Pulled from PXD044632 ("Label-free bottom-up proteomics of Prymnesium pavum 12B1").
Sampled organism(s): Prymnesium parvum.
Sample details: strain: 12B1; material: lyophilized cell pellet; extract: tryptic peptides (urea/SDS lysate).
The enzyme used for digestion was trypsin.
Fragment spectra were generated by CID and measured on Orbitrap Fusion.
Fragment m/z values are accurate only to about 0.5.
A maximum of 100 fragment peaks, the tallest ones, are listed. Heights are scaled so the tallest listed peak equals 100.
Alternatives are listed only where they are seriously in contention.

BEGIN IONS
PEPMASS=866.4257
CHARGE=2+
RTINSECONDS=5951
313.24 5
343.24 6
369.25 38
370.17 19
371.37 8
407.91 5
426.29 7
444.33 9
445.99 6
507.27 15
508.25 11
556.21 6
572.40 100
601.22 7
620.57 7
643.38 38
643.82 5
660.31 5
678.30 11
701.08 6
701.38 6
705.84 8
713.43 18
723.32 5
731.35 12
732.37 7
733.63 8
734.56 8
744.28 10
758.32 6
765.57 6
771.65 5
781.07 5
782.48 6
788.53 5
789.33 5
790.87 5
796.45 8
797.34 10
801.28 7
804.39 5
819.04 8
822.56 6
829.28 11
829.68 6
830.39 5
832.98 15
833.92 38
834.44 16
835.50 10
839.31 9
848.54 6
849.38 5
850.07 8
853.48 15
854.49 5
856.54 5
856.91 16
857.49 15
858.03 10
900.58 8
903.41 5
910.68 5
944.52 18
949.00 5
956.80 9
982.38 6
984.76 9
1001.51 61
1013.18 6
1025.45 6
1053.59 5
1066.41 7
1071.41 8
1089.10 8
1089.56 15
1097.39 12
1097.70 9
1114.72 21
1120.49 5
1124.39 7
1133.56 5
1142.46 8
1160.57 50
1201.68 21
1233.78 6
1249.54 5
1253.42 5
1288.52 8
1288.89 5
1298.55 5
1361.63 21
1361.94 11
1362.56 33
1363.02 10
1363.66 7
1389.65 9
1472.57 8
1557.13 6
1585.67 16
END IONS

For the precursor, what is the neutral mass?
The expression (m/z − 1.00728) × 2 evaluates to 1730.837 Da.

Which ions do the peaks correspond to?
572.40 (y5) | 643.38 (y6) | 944.52 (y8) | 1001.51 (y9) | 1114.72 (y10) | 1201.68 (y11) | 1389.65 (y13) | 444.33 (b4) | 731.35 (b7) | 788.53 (b8) | 903.41 (b9) | 1089.56 (b10) | 1160.57 (b11) | 1472.57 (b14) | 1585.67 (b15) | 1097.70 (y10-NH3) | 426.29 (b4-H2O) | 713.43 (b7-H2O) | 1142.46 (b11-H2O) | 857.49 (precursor-H2O++) | 732.37 (b7 M+1)

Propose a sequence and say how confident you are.
NDITSSLGDWAPNTLK - 0.99

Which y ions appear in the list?
y5, y6, y8, y9, y10, y11 and y13.

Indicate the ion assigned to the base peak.
The ion y5 gives the peak at m/z 572.40; it corresponds to the last 5 residues (PNTLK), charge 1+.

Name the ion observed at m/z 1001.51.
At m/z 1001.51: y9, corresponding to the last 9 residues (GDWAPNTLK), charge 1+.

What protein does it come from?
alpha-galactosidase (AB1Y20_004529, A0AB34IWG7), residues 594 to 609.